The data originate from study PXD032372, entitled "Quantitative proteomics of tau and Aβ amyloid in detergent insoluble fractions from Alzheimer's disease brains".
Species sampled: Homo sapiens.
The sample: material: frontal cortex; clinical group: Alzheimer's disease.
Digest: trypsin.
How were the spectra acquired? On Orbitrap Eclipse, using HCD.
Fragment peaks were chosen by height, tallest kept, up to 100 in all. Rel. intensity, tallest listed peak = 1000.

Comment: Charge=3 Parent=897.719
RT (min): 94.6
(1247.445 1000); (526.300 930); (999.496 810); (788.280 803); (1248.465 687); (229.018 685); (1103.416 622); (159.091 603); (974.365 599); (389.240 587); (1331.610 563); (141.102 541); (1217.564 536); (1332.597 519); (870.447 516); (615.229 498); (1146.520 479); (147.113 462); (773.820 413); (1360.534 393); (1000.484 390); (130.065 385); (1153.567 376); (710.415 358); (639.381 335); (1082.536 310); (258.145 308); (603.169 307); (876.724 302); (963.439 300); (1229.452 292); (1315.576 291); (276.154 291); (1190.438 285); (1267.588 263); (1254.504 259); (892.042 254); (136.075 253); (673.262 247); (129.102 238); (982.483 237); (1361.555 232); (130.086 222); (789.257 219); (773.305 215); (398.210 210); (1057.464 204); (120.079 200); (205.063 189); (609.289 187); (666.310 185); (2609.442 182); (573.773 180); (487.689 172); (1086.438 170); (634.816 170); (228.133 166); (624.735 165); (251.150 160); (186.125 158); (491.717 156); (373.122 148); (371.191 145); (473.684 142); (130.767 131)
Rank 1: [Carbamidomethyl]-KPDC[Carbamidomethyl]DDWESGLNAM[Oxidation]EC[Carbamidomethyl]ALHLEK - 0.40; K[Carbamidomethyl]PDC[Carbamidomethyl]DDWESGLNAM[Oxidation]EC[Carbamidomethyl]ALHLEK - 0.35; KPD[Carbamidomethyl]C[Carbamidomethyl]DDWESGLNAM[Oxidation]EC[Carbamidomethyl]ALHLEK - 0.10; another sequence or form - 0.15
Localization is not certain.
From protein: Ferritin heavy chain (FTH1, P02794); Measured neutral mass: 2690.135 Da
Explained peaks for the leading candidate: 129.102 (y1-18), 130.086 (y1-17), 147.113 (y1), 159.091 (imm(W)), 186.125 (b1), 228.133 (int(LN)), 251.150 (int(LH)), 258.145 (y2-18), 276.154 (y2), 389.240 (y3), 398.210 (b3), 487.689 (b7^2), 526.300 (y4), 573.773 (y9^2), 603.169 (int(PDC[Carbamidomethyl]DD)), 609.289 (y10^2), 615.229 (b10-18^2), 639.381 (y5), 666.310 (y11^2), 673.262 (b5), 710.415 (y6), 773.305 (b13^2), 788.280 (b6), 870.447 (y7), 892.042 (precursor-17^3), 974.365 (b7), 982.483 (y8-17), 999.496 (y8), 1082.536 (y9-64), 1103.416 (b8), 1146.520 (y9), 1153.567 (y10-64), 1190.438 (b9), 1217.564 (y10), 1229.452 (b10-18), 1247.445 (b10), 1331.610 (y11), 1360.534 (b11)